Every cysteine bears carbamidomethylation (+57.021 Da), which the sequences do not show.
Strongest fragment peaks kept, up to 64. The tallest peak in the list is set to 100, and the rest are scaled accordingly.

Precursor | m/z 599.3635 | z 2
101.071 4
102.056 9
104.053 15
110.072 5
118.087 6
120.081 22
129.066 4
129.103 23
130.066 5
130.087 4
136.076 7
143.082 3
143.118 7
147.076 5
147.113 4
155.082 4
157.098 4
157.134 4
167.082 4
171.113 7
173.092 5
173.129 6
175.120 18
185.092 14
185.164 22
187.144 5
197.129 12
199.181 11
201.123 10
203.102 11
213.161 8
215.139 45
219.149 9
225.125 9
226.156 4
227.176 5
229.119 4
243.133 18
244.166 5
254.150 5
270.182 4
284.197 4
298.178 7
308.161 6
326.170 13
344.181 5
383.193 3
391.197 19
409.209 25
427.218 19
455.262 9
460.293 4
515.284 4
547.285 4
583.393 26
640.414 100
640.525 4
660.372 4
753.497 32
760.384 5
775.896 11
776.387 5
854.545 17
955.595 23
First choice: ELTTIGPVIVR
Posterior probability: 0.99
Molecular formula: C54H96N14O16; Calculated mass: 1196.7129 Da; Precursor mass error: -0.4 ppm; Matched intensity: 58%; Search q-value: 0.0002; Measured neutral mass: 1196.712 Da
Annotation: 640.414 y6, 215.139 a2, 753.497 y7, 583.393 y5, 955.595 y9, 185.164 int VI-CO, 427.218 b4-H2O, 175.120 y1, 243.133 b2, 854.545 y8, 185.092 int TT-H2O, 326.170 b3-H2O, 197.129 int PV, 203.102 int TT, 102.056 a1, 225.125 b2-H2O, 213.161 int VI, 143.118 int IG-CO, 171.113 int IG, 344.181 b3, 254.150 int GPV, 155.082 int GP

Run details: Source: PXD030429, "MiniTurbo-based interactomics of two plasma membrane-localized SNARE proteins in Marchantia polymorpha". In terms of species, the sample is from Marchantia polymorpha. Digest: trypsin. Which instrument and fragmentation? Q Exactive and HCD.